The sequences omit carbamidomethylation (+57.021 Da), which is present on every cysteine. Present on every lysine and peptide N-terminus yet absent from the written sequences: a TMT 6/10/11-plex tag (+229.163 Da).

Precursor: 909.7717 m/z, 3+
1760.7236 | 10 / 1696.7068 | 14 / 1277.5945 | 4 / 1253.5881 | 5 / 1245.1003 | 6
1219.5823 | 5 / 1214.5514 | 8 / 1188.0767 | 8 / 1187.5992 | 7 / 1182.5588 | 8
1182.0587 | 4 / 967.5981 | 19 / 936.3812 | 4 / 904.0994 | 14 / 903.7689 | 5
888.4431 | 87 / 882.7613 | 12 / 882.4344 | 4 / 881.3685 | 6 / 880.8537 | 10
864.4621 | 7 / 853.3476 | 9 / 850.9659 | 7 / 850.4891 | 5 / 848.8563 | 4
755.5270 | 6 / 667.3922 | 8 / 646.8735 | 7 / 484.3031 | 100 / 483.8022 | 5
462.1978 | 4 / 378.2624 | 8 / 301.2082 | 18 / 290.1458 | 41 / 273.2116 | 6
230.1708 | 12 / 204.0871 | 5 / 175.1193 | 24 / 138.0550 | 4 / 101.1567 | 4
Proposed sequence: APKPDGPGGGPGGSHM(ox)GGNYGDDR [probable]
Modifications: oxidation on M16 | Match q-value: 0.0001 | Observed mass: 2726.293 Da
Fragment matches:
* 484.3031 = b5++
* 888.4431 = prec-CH4SO+++
* 290.1458 = y2
* 175.1193 = y1
* 967.5981 = b5
* 301.2082 = b1
* 1696.7068 = y19-CH4SO
* 904.0994 = prec-NH3+++
* 230.1708 = tag ion
* 1760.7236 = y19
* 880.8537 = y19++
* 853.3476 = y8
* 378.2624 = b3++
* 864.4621 = b15++
* 646.8735 = b10++
* 273.2116 = a1
* 755.5270 = b3
* 903.7689 = prec-H2O+++
* 1219.5823 = b22++
* 936.3812 = y9-CH4SO
* 848.8563 = y19-CH4SO++
* 462.1978 = y4

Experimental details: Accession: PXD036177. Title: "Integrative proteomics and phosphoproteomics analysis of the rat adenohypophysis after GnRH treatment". Sampled organism(s): Rattus norvegicus. The study asks how gonadotropin-releasing hormone (GnRH) stimulation changes protein abundance and protein phosphorylation in the rat adenohypophysis, in relation to FSH synthesis and secretion. Male rats received a GnRH analog (gonadorelin) or served as negative controls, three pooled replicates per group. Samples were TMT-labelled, combined, fractionated by high-pH HPLC and analysed for the proteome and an IMAC-enriched phosphoproteome. Sample details: material: adenohypophysis; multiplexed conditions: negative control and GnRH (gonadorelin) treated. Digested with trypsin. How were the spectra acquired? On Q Exactive HF, using HCD.